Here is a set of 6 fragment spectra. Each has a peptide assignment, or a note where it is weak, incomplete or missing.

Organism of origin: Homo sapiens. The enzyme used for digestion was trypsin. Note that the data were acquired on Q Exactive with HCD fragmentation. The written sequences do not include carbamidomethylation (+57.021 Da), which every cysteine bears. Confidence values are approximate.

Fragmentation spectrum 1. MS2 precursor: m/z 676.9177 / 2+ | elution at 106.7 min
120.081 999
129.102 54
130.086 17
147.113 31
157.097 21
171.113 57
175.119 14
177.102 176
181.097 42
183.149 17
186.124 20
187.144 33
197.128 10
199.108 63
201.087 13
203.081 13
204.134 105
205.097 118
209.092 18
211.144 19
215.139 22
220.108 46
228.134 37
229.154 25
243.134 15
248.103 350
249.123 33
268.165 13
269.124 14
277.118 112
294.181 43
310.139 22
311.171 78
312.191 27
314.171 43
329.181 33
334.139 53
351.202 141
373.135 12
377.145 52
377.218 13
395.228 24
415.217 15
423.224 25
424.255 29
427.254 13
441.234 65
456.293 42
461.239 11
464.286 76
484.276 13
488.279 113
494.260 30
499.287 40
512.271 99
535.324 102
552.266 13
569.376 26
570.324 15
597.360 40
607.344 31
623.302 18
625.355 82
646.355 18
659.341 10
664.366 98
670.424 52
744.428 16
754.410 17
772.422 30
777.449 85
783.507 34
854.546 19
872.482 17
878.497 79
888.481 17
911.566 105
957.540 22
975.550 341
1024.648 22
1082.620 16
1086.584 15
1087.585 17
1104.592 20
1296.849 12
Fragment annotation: y1 +R = 175.119 | y4 +PLA = 456.293 | y5 +L = 569.376 | y6 +T = 670.424 | y7 +L = 783.507 | y8 +A = 854.546 | y9 +G = 911.566 | y10 +L = 1024.648 | b2 +[+43.0058]-AL = 228.134 | b3 +T = 329.181 | b5 +LG = 499.287 | b6 +A = 570.324 | b3-H2O = 311.171 | b4-H2O = 424.255
Putative peptide: [+43.0058]-ALTLGALTLPLAR (40%) or anything else (60%)

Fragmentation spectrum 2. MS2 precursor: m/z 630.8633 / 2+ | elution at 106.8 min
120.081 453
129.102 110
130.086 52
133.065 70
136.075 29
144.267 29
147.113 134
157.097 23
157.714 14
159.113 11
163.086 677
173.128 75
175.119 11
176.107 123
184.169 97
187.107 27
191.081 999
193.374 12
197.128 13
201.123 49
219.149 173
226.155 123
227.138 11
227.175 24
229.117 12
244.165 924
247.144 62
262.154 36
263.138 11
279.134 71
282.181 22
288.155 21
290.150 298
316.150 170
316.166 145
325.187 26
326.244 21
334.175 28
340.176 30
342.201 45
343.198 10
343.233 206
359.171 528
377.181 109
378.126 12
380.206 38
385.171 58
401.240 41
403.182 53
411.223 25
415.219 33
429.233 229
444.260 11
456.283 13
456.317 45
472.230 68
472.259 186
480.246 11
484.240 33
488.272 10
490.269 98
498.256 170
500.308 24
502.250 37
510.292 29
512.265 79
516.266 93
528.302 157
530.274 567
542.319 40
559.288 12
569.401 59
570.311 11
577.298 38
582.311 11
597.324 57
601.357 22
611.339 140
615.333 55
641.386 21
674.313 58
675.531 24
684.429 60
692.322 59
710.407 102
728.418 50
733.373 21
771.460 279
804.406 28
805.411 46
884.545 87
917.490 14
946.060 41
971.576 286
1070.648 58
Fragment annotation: y1 +K = 147.113 | y2 +P = 244.165 | y3 +V = 343.233 | y4 +L = 456.317 | y5 +L = 569.401 | y6 +D = 684.429 | y7 +S = 771.460 | y8 +I = 884.545 | y9 +S = 971.576 | y10 +V = 1070.648 | b1 +[+43.0058]-F = 191.081 | b2 +V = 290.150 | b3 +S = 377.181 | b4 +I = 490.269 | b5 +S = 577.298 | b6 +D = 692.322 | b7 +L = 805.411 | y1-H2O = 129.102 | y1-NH3 = 130.086 | y2-H2O = 226.155 | y2-NH3 = 227.138 | b3-H2O = 359.171 | b4-H2O = 472.259 | b5-H2O = 559.288 | b6-H2O = 674.313 | a1 = 163.086 | a2 = 262.154 | int VS-CO = 159.113 | int SI-CO = 173.128 | int VS = 187.107 | int VP = 197.128 | int SI = 201.123 | int LL = 227.175 | int DL = 229.117 | int SIS = 288.155 | int ISD = 316.150 | int LLV = 326.244 | int DLL = 342.201 | int SISD = 403.182 | int ISDL = 429.233 | imm(F) = 120.081
Putative peptide: [+43.0058]-FVSISDLLVPK (90%)

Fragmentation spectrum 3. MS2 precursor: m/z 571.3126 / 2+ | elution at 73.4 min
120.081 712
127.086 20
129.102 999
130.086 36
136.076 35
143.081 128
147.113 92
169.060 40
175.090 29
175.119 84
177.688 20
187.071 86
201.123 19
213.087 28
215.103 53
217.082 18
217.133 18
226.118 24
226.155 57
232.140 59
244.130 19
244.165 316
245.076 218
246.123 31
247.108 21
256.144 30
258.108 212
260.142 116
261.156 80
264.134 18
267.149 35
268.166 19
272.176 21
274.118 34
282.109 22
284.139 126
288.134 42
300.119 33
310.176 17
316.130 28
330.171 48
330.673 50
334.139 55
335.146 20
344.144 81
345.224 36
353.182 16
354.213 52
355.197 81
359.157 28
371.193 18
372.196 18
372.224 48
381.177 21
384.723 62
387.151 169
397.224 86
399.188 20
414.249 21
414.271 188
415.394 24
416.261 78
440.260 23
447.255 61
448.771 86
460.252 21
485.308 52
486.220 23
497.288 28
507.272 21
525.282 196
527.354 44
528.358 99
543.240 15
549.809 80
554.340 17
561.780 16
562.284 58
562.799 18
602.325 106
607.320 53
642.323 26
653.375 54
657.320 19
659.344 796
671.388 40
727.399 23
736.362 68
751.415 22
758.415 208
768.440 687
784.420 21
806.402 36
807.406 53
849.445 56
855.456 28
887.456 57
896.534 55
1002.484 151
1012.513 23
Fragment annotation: y1 +K = 147.113 | y2 +P = 244.165 | y3 +Q = 372.224 | y4 +I = 485.308 | y5 +W = 671.388 | y6 +P = 768.440 | y6++ = 384.723 | y7 +K = 896.534 | y7++ = 448.771 | b5 = 657.320 | y1-H2O = 129.102 | y1-NH3 = 130.086 | y2-H2O = 226.155 | y3-H2O = 354.213 | y3-NH3 = 355.197 | y6-NH3 = 751.415 | y7-NH3++ = 440.260 | p-NH3++ = 562.799
Putative peptide: [+43.0058]-AMKPWIQPK (90%)

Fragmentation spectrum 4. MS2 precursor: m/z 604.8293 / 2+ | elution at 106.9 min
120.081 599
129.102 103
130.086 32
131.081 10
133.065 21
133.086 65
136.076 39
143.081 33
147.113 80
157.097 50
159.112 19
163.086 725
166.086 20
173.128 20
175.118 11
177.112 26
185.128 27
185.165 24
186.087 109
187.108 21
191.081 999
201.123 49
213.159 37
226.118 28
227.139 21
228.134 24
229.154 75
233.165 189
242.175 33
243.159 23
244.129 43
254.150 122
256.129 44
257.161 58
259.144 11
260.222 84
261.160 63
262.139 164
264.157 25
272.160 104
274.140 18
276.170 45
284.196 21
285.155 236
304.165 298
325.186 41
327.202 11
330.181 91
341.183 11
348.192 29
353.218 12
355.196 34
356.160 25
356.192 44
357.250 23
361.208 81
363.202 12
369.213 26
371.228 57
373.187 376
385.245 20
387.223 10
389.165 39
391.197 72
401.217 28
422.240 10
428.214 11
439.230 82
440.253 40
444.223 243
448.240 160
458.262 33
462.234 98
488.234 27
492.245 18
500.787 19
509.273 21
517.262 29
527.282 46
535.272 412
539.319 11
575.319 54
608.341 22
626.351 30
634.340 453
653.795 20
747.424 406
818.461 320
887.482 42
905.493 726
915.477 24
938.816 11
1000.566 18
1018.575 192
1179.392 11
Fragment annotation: y1 +K = 147.113 | y2 +D = 262.139 | y3 +V = 361.208 | y4 +S = 448.240 | y5 +S = 535.272 | y6 +V = 634.340 | y7 +I = 747.424 | y8 +A = 818.461 | y9 +S = 905.493 | y10 +L = 1018.575 | b1 +[+43.0058]-F = 191.081 | b2 +L = 304.165 | b3 +S = 391.197 | b4 +A = 462.234 | b5 +I = 575.319 | y1-H2O = 129.102 | y1-NH3 = 130.086 | y2-H2O = 244.129 | y5-H2O = 517.262 | y8-NH3++ = 401.217 | y9-H2O = 887.482 | y10-H2O = 1000.566 | y10-H2O++ = 500.787 | b3-H2O = 373.187 | b4-H2O = 444.223 | a1 = 163.086 | a2 = 276.170 | a3 = 363.202 | int VS-CO = 159.112 | int LS-CO = 173.128 | int AI = 185.128 | int IV-CO = 185.165 | int VS = 187.108 | int LS = 201.123 | int IV = 213.159 | int LSA-H2O = 254.150 | int VSS-H2O = 256.129 | int LSA = 272.160 | int VSS = 274.140 | int AIV = 284.196 | int SAIV = 371.228 | int LSAI = 385.245 | int IVSS = 387.223 | int SSVD = 389.165 | imm(F) = 120.081
Putative peptide: [+43.0058]-FLSAIVSSVDK (90%)

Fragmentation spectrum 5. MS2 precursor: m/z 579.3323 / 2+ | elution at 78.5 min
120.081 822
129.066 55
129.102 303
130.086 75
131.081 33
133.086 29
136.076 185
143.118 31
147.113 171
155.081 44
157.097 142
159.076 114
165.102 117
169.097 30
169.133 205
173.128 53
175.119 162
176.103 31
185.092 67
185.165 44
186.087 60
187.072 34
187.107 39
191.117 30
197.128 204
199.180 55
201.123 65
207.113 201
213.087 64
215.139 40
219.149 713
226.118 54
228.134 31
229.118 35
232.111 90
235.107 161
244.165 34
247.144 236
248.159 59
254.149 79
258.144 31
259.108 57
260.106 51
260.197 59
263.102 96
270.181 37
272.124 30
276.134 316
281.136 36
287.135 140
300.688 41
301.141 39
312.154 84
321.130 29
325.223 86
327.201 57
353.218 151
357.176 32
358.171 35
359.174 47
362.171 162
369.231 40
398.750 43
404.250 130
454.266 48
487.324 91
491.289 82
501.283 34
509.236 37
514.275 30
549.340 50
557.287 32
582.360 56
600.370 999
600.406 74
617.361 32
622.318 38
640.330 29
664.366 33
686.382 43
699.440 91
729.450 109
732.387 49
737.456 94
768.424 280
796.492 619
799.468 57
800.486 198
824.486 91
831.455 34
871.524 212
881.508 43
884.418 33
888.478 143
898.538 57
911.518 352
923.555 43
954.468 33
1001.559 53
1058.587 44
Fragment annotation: y1 +K = 147.113 | y2 +T = 248.159 | y4 +GV = 404.250 | y6 +PV = 600.370 | y6++ = 300.688 | y7 +V = 699.440 | y8 +P = 796.492 | y8++ = 398.750 | y9 +D = 911.518 | y10 +F = 1058.587 | b2 +VF = 247.144 | b3 +D = 362.171 | y1-H2O = 129.102 | y1-NH3 = 130.086 | y6-H2O = 582.360 | a2 = 219.149 | int VG = 157.097 | int PV-CO = 169.133 | int VT-CO = 173.128 | int DP-CO = 185.092 | int PV = 197.128 | int VT = 201.123 | int DP = 213.087 | int FD-CO = 235.107 | int PVG = 254.149 | int GVT = 258.144 | int FD = 263.102 | int DPV = 312.154 | int VPVG = 353.218 | int PVGVT = 454.266 | int PVPVGV = 549.340 | imm(F) = 120.081
Putative peptide: VFDPVPVGVTK (90%)

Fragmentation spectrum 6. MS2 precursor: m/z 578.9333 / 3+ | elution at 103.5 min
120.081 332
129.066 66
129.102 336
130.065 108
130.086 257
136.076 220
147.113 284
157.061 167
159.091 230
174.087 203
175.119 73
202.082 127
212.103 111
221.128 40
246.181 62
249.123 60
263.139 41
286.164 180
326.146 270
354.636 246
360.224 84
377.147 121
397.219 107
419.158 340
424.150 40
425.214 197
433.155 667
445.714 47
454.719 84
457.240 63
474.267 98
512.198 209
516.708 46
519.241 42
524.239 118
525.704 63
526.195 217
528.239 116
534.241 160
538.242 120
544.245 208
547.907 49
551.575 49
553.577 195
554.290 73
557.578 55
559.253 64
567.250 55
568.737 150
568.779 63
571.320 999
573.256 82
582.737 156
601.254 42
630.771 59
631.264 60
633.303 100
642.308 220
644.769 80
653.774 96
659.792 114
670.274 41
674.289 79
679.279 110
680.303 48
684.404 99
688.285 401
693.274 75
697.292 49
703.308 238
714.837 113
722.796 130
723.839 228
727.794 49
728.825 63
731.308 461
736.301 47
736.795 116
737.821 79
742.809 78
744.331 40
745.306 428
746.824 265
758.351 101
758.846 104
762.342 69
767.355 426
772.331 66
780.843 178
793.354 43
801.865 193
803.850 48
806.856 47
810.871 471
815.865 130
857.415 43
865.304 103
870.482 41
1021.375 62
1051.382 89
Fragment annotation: y1 +K = 147.113 | y2 +V = 246.181 | y3 +N = 360.224 | y4 +N = 474.267 | y5 +P = 571.320 | y5++ = 286.164 | y6 +I = 684.404 | y7 +W = 870.482 | y8++ +E[+37.9559] = 519.241 | y9++ +V = 568.779 | y10++ +F = 642.308 | y11++ +Y = 723.839 | y12++ +S = 767.355 | y13++ +S = 810.871 | b2 +NS = 202.082 | b7 = 865.304 | b8 +W = 1051.382 | y1-H2O = 129.102 | y1-NH3 = 130.086 | y4-NH3 = 457.240 | y5-NH3 = 554.290 | y10-H2O++ = 633.303 | y11-H2O++ = 714.837 | y12-H2O++ = 758.351 | y12-NH3++ = 758.846 | y13-H2O++ = 801.865 | b6-H2O = 680.303 | a2 = 174.087 | p-NH3+++ = 573.256 | int PNN = 326.146 | int PNNV = 425.214 | imm(F) = 120.081 | imm(Y) = 136.076 | imm(W) = 159.091
Putative peptide: NSSYFVEWIPNNVK with a potassium ion in place of a proton (+37.956 Da); the site is not settled (90%)